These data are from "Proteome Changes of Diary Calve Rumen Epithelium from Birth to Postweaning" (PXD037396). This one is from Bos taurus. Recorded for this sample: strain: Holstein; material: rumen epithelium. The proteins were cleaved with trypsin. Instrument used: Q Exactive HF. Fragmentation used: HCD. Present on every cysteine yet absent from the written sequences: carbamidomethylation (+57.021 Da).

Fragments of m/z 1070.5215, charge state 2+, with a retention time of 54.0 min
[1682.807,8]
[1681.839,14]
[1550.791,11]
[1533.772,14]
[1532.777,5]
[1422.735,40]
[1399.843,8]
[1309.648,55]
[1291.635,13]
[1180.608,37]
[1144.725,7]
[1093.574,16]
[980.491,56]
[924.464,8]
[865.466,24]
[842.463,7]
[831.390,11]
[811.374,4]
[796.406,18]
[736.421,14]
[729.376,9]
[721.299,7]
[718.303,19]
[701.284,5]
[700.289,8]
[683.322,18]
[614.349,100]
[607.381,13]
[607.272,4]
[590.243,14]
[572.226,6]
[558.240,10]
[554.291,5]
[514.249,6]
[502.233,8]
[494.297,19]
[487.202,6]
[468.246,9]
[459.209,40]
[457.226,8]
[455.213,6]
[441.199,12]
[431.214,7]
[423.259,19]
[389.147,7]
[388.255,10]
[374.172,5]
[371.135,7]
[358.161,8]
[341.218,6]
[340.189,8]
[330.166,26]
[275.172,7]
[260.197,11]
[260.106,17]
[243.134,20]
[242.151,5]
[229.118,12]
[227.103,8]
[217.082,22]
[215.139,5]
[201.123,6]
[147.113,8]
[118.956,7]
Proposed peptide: TDLEMQIESLN[+0.9840]EELAYLK
Certainty: 0.99
Molecular formula: C93H150N20O35S
Intensity explained: 68%
Bonds covered: 16 of 17
Precursor neutral mass: 2139.028 Da
What each peak is:
- y1, 147.113
- int SL, 201.123
- int LE-CO, 215.139
- b2, 217.082
- int DL, 229.118
- int QI, 242.151
- int LE, 243.134
- int MQ, 260.106
- y2, 260.197
- b3, 330.166
- int DLE, 358.161
- int EMQ-H2O, 371.135
- int LEM, 374.172
- int EMQ, 389.147
- y3, 423.259
- a4, 431.214
- b4-H2O, 441.199
- b4, 459.209
- int LN[+0.9840]EE, 487.202
- y4, 494.297
- int LEMQ, 502.233
- b5, 590.243
- y5, 607.381
- b6-H2O, 700.289
- b6-NH3, 701.284
- b6, 718.303
- y6, 736.421
- b7, 831.390
- y7, 865.466
- y8, 980.491
- y9, 1093.574
- y10, 1180.608
- y11-H2O, 1291.635
- y11, 1309.648
- y12, 1422.735
- y13-H2O, 1532.777
- y13-NH3, 1533.772
- y13, 1550.791
- y14, 1681.839